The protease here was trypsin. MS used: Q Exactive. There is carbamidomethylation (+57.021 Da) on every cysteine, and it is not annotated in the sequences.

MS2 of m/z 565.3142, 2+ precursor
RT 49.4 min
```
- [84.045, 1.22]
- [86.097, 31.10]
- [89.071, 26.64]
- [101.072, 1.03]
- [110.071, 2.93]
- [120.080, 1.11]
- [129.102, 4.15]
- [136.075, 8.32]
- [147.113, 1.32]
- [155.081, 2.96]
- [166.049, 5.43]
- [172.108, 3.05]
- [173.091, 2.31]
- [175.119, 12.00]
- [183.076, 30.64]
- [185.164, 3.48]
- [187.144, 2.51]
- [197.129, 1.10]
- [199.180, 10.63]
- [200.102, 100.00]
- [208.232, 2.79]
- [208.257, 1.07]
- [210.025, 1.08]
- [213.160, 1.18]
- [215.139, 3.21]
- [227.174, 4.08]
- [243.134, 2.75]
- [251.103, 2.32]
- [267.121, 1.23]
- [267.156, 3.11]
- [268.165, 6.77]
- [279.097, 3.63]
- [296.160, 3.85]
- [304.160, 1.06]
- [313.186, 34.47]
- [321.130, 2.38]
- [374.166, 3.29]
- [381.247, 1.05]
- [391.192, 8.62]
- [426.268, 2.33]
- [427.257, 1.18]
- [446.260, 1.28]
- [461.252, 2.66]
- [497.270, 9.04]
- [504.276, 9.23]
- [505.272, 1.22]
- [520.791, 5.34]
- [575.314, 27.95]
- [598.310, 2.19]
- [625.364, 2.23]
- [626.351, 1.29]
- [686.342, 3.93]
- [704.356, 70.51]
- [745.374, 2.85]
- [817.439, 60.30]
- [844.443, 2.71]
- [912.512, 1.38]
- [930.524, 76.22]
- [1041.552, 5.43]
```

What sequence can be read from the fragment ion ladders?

Converting the precursor at m/z 565.3142 (2+) to neutral mass gives 1128.614 Da.

Here is the y series, read from the C-terminus and starting from water plus a proton (19.018):
y1 175.119: +156.101 = R
y2 304.160: +129.041 = E
y3 391.192: +87.032 = S
y4 504.276: +113.084 = L/I
y5 575.314: +71.038 = A
y6 704.356: +129.042 = E
y7 817.439: +113.083 = L/I
y8 930.524: +113.085 = L/I
End of the y ladder to MH+: 199.10 = perhaps A + Q (order unknown)

b ladder from the N-terminus, baseline proton = 1.007:
b2 200.102: +199.095 = perhaps A + Q (order unknown)
b3 313.186: +113.084 = L/I
b4 426.268: +113.082 = L/I
b6 626.351: +200.083 = perhaps A + E (order unknown)

These steps get as far as <199.095>LLEALSER, leaving the gaps open. L = Leu or Ile.

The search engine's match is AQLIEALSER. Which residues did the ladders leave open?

Gap 199.095 -> AQ (199.096)
Its calculated mass is 1128.614 Da, and the precursor gives 1128.614.

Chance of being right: 99%
Ion assignments: 200.102 is b2+; 930.524 is y8+; 704.356 is y6+; 817.439 is y7+; 313.186 is b3+; 86.097 is L/I immonium; 183.076 is b2-NH3+; 575.314 is y5+; 175.119 is y1+; 199.180 is int. LI-CO; 504.276 is y4+; 391.192 is y3+; 1041.552 is y9-NH3+; 520.791 is y9-H2O++; 227.174 is int. LI; 686.342 is y6-H2O+; 296.160 is b3-NH3+; 374.166 is y3-NH3+; 215.139 is int. IE-CO; 172.108 is a2+; 243.134 is int. IE; 426.268 is b4+; 912.512 is y8-H2O+; 626.351 is b6+; 84.045 is E-H2O immonium; 427.257 is int. LIEA; 304.160 is y2+; 101.072 is Q immonium